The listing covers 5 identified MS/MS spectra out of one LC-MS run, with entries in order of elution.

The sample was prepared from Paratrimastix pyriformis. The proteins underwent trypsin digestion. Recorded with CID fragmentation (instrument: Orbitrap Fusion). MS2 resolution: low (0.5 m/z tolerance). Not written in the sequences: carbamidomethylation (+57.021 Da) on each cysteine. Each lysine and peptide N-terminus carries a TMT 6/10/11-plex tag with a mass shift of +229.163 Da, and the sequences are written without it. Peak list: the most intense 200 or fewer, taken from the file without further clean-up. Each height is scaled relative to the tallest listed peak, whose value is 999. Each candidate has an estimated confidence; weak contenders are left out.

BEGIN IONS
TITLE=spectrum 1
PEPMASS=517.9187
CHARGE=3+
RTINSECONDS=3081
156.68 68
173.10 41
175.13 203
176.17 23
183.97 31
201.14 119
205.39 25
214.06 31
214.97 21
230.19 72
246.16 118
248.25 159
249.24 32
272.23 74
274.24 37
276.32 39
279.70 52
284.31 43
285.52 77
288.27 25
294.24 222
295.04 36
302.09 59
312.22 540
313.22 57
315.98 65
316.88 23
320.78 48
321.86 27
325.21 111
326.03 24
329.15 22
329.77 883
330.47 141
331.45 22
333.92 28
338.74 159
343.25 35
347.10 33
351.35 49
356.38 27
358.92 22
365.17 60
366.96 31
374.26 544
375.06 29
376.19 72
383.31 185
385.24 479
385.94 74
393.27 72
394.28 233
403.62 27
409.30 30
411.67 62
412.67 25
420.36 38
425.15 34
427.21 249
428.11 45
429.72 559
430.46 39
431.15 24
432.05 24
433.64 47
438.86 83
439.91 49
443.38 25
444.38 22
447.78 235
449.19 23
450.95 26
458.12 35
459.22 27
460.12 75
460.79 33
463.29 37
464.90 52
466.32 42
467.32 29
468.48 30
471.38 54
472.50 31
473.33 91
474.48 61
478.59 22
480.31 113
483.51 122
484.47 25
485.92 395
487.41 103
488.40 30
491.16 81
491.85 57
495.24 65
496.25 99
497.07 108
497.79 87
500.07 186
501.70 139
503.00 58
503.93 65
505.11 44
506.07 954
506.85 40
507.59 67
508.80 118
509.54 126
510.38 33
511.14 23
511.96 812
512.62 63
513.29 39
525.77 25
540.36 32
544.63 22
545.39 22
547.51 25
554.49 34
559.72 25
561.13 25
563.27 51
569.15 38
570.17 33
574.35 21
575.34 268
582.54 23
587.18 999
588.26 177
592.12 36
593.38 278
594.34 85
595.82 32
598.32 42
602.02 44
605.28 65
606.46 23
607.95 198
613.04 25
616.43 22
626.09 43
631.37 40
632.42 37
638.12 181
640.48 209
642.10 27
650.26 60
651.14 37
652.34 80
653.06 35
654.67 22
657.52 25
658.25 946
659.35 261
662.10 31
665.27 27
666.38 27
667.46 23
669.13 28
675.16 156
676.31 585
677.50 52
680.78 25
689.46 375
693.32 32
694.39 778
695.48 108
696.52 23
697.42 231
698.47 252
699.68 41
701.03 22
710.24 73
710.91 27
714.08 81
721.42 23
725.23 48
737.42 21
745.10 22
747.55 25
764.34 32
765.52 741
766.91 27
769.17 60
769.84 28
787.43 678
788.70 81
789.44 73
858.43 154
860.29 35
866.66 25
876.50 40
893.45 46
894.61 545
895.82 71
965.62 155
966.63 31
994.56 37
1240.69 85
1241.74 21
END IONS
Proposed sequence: YLSTAEACDHR
Probability: 0.99
Other contenders: none found
Modified residues: only the fixed ones
Identified fragments: 587.18 [y4] | 658.25 [y5] | 329.77 [y5 2+] | 511.96 [precursor-H2O 3+] | 694.39 [b4] | 765.52 [b5] | 787.43 [y6] | 676.31 [b4-H2O] | 429.72 [y7 2+] | 894.61 [b6] | 374.26 [b5-H2O 2+] | 312.22 [y2] | 689.46 [b10 2+] | 593.38 [b3] | 575.34 [b3-H2O] | 659.35 [y5 isotope] | 427.21 [y3] | 447.78 [b6 2+] | 394.28 [y6 2+] | 294.24 [y4 2+ or y2-H2O] | 175.13 [y1] | 383.31 [b5 2+] | 588.26 [y4 isotope] | 965.62 [b7] | 858.43 [y7] | 483.51 [b7 2+] | 480.31 [y8 2+] | 695.48 [b4 isotope] | 594.34 [b3 isotope] | 1240.69 [b9] | 438.86 [b6-H2O 2+] | 393.27 [b1] | 677.50 [b4-H2O isotope] | 428.11 [y3 isotope] | 966.63 [b7 isotope] | 1241.74 [b9 isotope]

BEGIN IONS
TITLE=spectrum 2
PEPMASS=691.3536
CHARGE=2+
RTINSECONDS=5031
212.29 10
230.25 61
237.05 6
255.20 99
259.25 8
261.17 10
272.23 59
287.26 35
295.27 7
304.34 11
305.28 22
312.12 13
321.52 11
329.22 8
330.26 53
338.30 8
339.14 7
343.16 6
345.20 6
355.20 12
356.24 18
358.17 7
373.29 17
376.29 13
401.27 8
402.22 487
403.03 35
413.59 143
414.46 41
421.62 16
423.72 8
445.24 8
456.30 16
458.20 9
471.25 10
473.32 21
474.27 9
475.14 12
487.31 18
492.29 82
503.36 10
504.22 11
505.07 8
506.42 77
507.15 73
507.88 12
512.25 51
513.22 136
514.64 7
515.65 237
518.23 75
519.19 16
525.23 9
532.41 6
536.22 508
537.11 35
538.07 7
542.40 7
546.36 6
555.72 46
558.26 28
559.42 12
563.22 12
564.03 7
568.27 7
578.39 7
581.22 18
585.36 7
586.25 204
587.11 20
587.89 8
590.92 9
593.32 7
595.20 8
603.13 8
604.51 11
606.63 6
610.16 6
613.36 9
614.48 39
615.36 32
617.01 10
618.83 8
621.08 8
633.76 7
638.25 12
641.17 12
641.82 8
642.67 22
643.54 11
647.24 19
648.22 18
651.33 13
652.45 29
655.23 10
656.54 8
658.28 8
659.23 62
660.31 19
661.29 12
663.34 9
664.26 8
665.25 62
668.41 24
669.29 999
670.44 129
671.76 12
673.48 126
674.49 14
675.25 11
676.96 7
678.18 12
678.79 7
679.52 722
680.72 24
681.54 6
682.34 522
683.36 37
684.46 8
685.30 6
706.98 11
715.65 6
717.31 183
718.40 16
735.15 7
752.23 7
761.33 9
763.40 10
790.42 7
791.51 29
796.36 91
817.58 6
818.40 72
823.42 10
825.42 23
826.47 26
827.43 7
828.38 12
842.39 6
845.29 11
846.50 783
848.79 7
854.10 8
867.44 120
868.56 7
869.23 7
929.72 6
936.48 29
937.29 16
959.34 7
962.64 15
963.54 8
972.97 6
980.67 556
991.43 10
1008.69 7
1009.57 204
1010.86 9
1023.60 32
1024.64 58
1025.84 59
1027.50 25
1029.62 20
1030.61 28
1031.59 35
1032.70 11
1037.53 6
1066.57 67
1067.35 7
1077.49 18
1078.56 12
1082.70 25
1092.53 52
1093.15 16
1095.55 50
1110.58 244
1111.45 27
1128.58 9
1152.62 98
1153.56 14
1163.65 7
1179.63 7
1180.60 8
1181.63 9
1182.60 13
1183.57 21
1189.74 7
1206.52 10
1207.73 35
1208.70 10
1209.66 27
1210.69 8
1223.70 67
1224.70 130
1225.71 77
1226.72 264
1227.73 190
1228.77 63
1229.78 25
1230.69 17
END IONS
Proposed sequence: GDLAMEYTPR
Probability: 0.99
Other contenders: none found
Modified residues: only the fixed ones
Identified fragments: 846.50 [b6] | 980.67 [y8] | 682.34 [precursor-H2O 2+] | 536.22 [y4] | 402.22 [b2] | 1110.58 [b8] | 1009.57 [b7] | 586.25 [b4] | 717.31 [b5] | 867.44 [y7] | 255.20 [y2-NH3] | 796.36 [y6] | 518.23 [y4-H2O] | 272.23 [y2] | 1092.53 [b8-H2O] | 1095.55 [y9] | 403.03 [b2 isotope] | 1207.73 [b9] | 287.26 [b1] | 537.11 [y4 isotope] | 1111.45 [b8 isotope] | 587.11 [b4 isotope] | 519.19 [y4-H2O isotope] | 718.40 [b5 isotope] | 1208.70 [b9 isotope] | 868.56 [y7 isotope]

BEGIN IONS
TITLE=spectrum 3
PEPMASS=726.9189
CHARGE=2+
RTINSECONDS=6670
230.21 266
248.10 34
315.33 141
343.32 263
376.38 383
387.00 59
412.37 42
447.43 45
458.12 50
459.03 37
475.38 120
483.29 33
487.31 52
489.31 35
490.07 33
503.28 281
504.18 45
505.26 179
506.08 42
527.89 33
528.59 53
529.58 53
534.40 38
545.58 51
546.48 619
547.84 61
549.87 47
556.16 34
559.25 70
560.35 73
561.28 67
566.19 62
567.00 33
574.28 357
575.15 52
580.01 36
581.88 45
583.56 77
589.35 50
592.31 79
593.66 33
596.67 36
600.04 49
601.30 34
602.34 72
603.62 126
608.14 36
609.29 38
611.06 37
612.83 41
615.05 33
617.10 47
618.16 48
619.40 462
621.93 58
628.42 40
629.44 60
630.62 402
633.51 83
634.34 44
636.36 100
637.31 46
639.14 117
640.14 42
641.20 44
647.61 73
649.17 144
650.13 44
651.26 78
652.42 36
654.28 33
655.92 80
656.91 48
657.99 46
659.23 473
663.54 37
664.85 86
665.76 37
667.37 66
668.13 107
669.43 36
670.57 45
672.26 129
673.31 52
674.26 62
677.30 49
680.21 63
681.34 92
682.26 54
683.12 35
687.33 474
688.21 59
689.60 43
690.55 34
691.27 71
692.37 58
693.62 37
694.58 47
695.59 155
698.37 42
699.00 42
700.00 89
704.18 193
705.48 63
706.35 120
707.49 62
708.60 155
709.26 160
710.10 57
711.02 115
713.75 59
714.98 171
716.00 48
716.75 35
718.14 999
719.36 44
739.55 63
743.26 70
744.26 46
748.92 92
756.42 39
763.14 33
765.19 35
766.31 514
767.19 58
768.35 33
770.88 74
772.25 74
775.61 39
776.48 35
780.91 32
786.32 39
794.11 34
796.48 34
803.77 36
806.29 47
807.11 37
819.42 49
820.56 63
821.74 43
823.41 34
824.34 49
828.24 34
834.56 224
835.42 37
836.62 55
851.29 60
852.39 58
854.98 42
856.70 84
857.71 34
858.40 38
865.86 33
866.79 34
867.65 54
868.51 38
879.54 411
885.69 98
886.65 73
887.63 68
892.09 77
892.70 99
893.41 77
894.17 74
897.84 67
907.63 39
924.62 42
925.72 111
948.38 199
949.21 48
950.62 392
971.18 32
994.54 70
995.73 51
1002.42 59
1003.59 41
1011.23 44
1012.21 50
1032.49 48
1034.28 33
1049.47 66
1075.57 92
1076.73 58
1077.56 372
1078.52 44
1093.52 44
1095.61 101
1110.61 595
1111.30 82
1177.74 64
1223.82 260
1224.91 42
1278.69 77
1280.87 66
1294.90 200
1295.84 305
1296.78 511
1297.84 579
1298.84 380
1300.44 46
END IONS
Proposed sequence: LCALFNEK
Probability: 0.99
Other contenders: none found
Modified residues: only the fixed ones
Identified fragments: 718.14 [precursor-H2O 2+] | 546.48 [a3] | 1110.61 [y7] | 766.31 [y4] | 687.33 [b4] | 619.40 [y3] | 879.54 [y5] | 950.62 [y6] | 376.38 [y1] | 1077.56 [b7] | 574.28 [b3] | 503.28 [b2] | 343.32 [b1] | 834.56 [b5] | 505.26 [y2] | 315.33 [a1] | 475.38 [a2] | 688.21 [b4 isotope] | 767.19 [y4 isotope] | 575.15 [b3 isotope] | 504.18 [b2 isotope] | 1078.52 [b7 isotope] | 506.08 [y2 isotope] | 835.42 [b5 isotope] | 669.43 [b4-H2O]

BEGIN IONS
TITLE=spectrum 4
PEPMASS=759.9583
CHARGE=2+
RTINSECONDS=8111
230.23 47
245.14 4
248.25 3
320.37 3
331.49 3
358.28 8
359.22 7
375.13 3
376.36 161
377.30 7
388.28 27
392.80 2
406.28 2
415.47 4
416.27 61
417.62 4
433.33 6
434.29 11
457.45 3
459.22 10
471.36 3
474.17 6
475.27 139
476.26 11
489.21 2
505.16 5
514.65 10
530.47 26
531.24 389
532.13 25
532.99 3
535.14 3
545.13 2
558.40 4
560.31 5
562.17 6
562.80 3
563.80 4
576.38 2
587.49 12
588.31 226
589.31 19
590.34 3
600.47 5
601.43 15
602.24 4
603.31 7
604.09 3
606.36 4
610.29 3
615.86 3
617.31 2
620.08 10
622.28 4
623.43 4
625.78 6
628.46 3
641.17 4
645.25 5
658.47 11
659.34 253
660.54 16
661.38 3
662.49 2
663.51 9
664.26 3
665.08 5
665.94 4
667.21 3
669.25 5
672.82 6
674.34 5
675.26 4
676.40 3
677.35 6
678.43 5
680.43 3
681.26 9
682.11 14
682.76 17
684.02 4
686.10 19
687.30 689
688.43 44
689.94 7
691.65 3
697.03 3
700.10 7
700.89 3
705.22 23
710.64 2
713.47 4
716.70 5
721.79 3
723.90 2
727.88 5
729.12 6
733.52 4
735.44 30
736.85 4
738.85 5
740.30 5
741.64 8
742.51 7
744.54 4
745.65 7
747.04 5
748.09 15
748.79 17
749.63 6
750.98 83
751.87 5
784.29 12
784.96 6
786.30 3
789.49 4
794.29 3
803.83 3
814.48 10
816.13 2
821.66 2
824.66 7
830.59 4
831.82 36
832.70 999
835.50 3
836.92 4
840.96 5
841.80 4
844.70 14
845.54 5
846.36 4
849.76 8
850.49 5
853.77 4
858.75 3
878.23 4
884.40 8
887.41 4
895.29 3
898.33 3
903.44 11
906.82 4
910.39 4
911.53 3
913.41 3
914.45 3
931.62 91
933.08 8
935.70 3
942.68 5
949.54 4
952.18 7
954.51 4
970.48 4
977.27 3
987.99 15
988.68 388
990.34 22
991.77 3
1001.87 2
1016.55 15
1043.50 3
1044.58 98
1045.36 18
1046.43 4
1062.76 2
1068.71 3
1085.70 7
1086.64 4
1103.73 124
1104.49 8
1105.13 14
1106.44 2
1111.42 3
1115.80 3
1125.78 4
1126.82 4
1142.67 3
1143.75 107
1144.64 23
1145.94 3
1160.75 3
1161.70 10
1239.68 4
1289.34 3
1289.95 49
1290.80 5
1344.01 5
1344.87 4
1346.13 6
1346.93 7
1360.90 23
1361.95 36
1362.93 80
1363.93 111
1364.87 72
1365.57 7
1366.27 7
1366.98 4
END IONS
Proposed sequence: WDGVPFIVK
Probability: 0.99
Other contenders: none found
Modified residues: only the fixed ones
Identified fragments: 832.70 [y5] | 687.30 [b4] | 531.24 [b2] | 988.68 [y7] | 659.34 [a4] | 588.31 [b3 or y3] | 376.36 [y1] | 475.27 [y2] | 1103.73 [y8] | 1143.75 [b8] | 1044.58 [b7] | 931.62 [y6 or b6] | 750.98 [precursor-H2O 2+] | 416.27 [b1] | 688.43 [b4 isotope] | 735.44 [y4] | 388.28 [a1] | 532.13 [b2 isotope] | 1144.64 [b8 isotope] | 476.26 [y2 isotope] | 377.30 [y1 isotope]

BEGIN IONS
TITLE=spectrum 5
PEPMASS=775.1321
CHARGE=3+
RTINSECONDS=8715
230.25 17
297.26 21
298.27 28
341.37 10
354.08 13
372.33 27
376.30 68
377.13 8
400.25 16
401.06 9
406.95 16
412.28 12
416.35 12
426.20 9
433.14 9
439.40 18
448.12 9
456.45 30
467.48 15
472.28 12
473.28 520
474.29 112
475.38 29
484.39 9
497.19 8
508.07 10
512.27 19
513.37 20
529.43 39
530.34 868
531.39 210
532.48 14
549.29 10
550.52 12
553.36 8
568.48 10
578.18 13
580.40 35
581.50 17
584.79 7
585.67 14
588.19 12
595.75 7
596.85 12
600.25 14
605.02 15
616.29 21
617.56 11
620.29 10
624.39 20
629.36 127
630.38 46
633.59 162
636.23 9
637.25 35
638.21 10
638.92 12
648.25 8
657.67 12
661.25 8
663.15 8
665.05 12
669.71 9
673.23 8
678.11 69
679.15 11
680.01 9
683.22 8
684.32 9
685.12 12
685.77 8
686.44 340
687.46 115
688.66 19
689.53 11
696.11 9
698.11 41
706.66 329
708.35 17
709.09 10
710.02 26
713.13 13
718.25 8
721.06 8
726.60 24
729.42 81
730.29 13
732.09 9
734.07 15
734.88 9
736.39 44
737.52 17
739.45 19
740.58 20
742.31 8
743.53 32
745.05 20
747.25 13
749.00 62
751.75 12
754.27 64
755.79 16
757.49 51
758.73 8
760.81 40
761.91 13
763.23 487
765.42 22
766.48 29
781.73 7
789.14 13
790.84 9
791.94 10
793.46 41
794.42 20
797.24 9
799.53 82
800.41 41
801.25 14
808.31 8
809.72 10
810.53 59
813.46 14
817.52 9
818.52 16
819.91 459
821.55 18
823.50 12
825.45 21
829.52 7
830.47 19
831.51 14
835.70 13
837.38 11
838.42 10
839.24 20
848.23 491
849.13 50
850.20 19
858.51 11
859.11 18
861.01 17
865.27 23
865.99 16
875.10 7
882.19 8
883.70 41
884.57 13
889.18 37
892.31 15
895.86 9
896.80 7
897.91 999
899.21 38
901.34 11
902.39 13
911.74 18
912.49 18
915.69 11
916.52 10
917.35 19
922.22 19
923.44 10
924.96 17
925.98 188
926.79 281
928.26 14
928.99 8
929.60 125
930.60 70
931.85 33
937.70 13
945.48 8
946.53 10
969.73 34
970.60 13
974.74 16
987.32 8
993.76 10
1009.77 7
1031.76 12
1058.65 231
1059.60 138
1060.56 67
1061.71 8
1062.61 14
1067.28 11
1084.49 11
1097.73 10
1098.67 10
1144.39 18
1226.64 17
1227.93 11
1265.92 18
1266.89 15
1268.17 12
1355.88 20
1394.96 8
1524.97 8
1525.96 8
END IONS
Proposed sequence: AAPFLTVEPAQGILGVGPK
Probability: 0.99
Other contenders: none found
Modified residues: only the fixed ones
Identified fragments: 897.91 [b16 2+] | 530.34 [y3] | 473.28 [y2] | 848.23 [b15 2+] | 763.23 [b13 2+] | 819.91 [b14 2+] | 686.44 [y5] | 706.66 [b12 2+] | 1058.65 [b8] | 531.39 [y3 isotope] | 925.98 [b17 2+] | 633.59 [y11 2+] | 1059.60 [b8 isotope] | 629.36 [y4] | 929.60 [b7] | 687.46 [y5 isotope] | 474.29 [y2 isotope] | 799.53 [y6] | 729.42 [b5] | 930.60 [b7 isotope] | 678.11 [b11 2+] | 376.30 [y1] | 810.53 [b14-H2O 2+] | 630.38 [y4 isotope] | 800.41 [y6 isotope] | 969.73 [y8] | 372.33 [b2] | 616.29 [b4] | 513.37 [y3-NH3] | 730.29 [b5 isotope] | 970.60 [y8 isotope] | 377.13 [y1 isotope]